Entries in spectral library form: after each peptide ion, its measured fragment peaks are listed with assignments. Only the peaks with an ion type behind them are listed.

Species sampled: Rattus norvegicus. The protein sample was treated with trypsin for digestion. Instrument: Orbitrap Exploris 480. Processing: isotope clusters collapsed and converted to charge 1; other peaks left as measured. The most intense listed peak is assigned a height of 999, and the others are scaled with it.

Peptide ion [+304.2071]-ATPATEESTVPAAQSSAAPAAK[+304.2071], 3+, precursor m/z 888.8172
141.1019	52	internal-PA-CO
169.0969	124	internal-PA
200.1026	23	internal-AQ
213.0868	16	internal-TE-H2O
231.0968	23	internal-TE
240.1338	91	internal-PAA
259.0917	41	internal-EE
305.2144	22	whole tag
327.1662	12	internal-SAAP
360.1389	23	internal-TEE
368.1920	141	internal-PAAQ
376.2509	93	b1+
451.3192	148	y1+
455.2245	31	internal-PAAQS
477.2984	303	b2+
522.3562	147	y2+
528.2291	18	internal-PATEE
593.3932	57	y3+
645.3877	234	b4+
690.4455	999	y4+
728.4246	167	b5-H2O+
746.4351	167	b5+
761.4822	218	y5+
832.5185	92	y6+
857.4672	294	b6-H2O+
875.4778	206	b6+
919.5486	46	y7+
986.5093	85	b7-H2O+
1004.5198	199	b7+
1006.5828	56	y8+
1073.5417	34	b8-H2O+
1091.5511	44	b8+
1174.5885	215	b9-H2O+
1192.5967	151	b9+
1273.6552	196	b10-H2O+
1291.6670	175	b10+
1373.7660	128	y12+
Probability correct: 99%

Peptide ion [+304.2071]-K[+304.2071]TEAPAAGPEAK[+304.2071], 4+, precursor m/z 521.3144
155.0811	183	internal-GP
169.0968	32	internal-AP
199.1073	129	internal-PE-CO
201.0867	16	internal-EA
227.1005	220	internal-PE
240.1343	18	internal-APA
284.1230	62	internal-GPE
298.1390	32	internal-EAP
305.2137	118	whole tag
369.2611	45	b1++
403.2390	20	y5++
419.7848	22	b2++
451.3188	490	y1+
510.8182	18	b4-H2O++
568.3499	120	b5++
633.3866	128	y3-H2O+
651.3980	220	y3+
730.4406	73	y4-H2O+
748.4498	289	y4+
805.4709	25	y5+
967.6035	426	b3+
1010.6452	171	a4+
1038.6407	999	b4+
1178.7362	182	a6+
1206.7300	740	b6+
1249.7745	93	a7+
1277.7665	388	b7+
1334.7883	537	b8+
Probability correct: 99%